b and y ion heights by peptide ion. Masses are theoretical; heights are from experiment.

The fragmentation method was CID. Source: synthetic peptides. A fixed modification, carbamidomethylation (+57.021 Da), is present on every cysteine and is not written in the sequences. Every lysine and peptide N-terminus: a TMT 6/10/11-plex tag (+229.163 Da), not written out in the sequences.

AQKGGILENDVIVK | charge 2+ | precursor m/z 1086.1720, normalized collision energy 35
376.276 28 y1
429.266 5 b2
475.344 32 y2
563.871 2 b7^2
579.850 2 y8^2
588.428 25 y3
628.392 14 b8^2
685.414 12 b9^2
687.497 69 y4
693.414 2 y11^2
742.927 100 b10^2
786.524 24 b3
792.461 42 b11^2
802.524 10 y5
843.545 13 b4
849.004 44 b12^2
872.043 29 y12^2
898.538 23 b13^2
900.567 14 b5
916.567 25 y6
936.072 15 y13^2
1013.651 23 b6
1045.609 17 y7
1126.735 19 b7
1158.693 15 y8
1255.777 31 b8
1271.777 4 y9
1328.799 12 y10
1369.820 7 b9
1385.820 25 y11
1484.847 79 b10
1583.916 21 b11
1697.000 31 b12
1743.078 3 y12
1796.068 32 b13
1871.137 1 y13

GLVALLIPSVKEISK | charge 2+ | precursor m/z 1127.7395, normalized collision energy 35
376.276 5 y1
400.276 4 b2
463.308 2 y2
499.344 10 b3
570.381 19 b4
576.392 1 y3
673.426 4 y8^2
683.465 20 b5
705.434 3 y4
729.968 3 y9^2
775.526 3 b11^2
796.549 56 b6
840.047 2 b12^2
843.052 2 y11^2
896.589 9 b13^2
909.633 57 b7
928.105 1 y13^2
940.105 3 b14^2
984.647 3 y14^2
1006.686 3 b8
1062.692 12 y5
1093.718 8 b9
1161.761 3 y6
1248.793 4 y7
1345.846 100 y8
1458.930 19 y9
1550.045 3 b11
1572.014 19 y10
1679.087 2 b12
1685.098 7 y11
1756.135 7 y12
1792.171 3 b13
1855.203 4 y13
1879.203 3 b14

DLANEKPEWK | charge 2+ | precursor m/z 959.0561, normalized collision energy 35
345.197 11 b1
376.276 11 y1
458.281 8 b2
529.318 9 b3
562.355 30 y2
565.335 3 b6^2
573.358 15 y5^2
637.879 3 y6^2
643.361 11 b4
678.382 11 b8^2
691.398 3 y3
694.901 9 y7^2
730.419 6 y8^2
771.422 7 b9^2
772.404 23 b5
786.961 100 y9^2
788.450 75 y4
1129.662 44 b6
1145.708 25 y5
1226.714 2 b7
1274.751 5 y6
1355.757 17 b8
1388.794 10 y7
1459.831 6 y8
1541.836 6 b9
1572.915 6 y9

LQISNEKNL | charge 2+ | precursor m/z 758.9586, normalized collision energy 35
343.254 28 b1
471.313 47 b2
584.397 22 b3
603.403 30 y3
636.390 40 b7^2
671.429 13 b4
693.411 100 b8^2
732.445 7 y4
785.472 8 b5
846.488 13 y5
914.514 26 b6
933.520 51 y6
1046.604 29 y7
1174.663 30 y8
1271.772 1 b7

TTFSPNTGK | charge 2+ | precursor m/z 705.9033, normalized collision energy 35
331.218 20 b1
376.276 29 y1
416.740 2 y6^2
432.266 18 b2
433.297 21 y2
490.274 6 y7^2
534.345 18 y3
540.798 3 y8^2
579.334 39 b3
648.388 24 y4
666.366 89 b4
745.441 100 y5
832.473 56 y6
877.462 8 b6
978.509 12 b7
979.541 41 y7
1035.531 12 b8
1080.589 38 y8